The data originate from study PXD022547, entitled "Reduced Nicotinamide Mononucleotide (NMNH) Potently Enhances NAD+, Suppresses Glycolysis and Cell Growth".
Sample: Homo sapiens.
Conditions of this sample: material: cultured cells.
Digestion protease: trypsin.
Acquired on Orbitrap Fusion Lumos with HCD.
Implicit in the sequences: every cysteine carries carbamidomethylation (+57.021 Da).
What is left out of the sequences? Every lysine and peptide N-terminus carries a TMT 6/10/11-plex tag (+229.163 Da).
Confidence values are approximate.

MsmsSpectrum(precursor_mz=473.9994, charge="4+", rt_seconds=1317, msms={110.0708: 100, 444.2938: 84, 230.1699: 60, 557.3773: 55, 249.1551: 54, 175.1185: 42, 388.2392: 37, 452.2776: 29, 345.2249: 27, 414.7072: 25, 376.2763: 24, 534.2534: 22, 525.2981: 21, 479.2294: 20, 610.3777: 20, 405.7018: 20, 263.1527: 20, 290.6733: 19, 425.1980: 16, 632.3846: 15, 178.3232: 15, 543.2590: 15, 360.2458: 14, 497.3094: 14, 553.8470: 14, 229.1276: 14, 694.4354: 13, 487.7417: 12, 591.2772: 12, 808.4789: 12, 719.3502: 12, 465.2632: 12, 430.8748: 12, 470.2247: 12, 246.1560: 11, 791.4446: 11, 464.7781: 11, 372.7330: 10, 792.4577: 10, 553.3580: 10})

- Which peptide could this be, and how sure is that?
  GTHTSDEQNHLVVAR
Conf.: secure, 99%

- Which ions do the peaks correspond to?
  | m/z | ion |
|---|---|
| 110.0708 | H immonium |
| 175.1185 | y1 |
| 229.1276 | y2-NH3 |
| 230.1699 | tag ion |
| 246.1560 | y2 |
| 263.1527 | b3++ |
| 345.2249 | y3 |
| 360.2458 | a2 |
| 388.2392 | b2 |
| 405.7018 | b6-H2O++ |
| 414.7072 | b6++ |
| 444.2938 | y4 |
| 470.2247 | b7-H2O++ |
| 479.2294 | b7++ |
| 525.2981 | b3 |
| 534.2534 | b8-H2O++ |
| 543.2590 | b8++ |
| 557.3773 | y5 |
| 591.2772 | b9-H2O++ |
| 694.4354 | y6 |
| 791.4446 | y7-NH3 |
| 808.4789 | y7 |

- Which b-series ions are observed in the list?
  b2, b3, b6, b7 and b8.